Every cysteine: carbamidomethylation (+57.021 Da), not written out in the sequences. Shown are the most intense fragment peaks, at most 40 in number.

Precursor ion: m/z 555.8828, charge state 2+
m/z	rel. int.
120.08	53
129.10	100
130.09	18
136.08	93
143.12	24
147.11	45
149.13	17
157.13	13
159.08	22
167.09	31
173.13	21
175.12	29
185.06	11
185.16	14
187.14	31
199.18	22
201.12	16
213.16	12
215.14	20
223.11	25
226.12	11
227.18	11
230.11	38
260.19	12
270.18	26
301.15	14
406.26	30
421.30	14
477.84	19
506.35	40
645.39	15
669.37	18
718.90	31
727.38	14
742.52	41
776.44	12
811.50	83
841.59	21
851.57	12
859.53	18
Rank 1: VGLVAKGLLLK [0.99]
Mods: none
Formula: C53H99N13O12
Backbone bonds with an ion: 6 of 10
Protein match: Interleukin enhancer-binding factor 3 (ILF3, Q12906)
Observed mass: 1109.751 Da
Fragment assignments: 147.11 (y1+) | 260.19 (y2+) | 742.52 (y7+) | 841.59 (y8+) | 421.30 (y8++) | 477.84 (y9++) | 506.35 (y10++) | 270.18 (b3+) | 851.57 (b9+) | 130.09 (y1-NH3+) | 129.10 (a2+)

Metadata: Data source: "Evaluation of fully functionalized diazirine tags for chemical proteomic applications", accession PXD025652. This sample is of Homo sapiens origin. Enzymatic digestion was performed using trypsin. Which instrument and fragmentation? Orbitrap Fusion Lumos and HCD.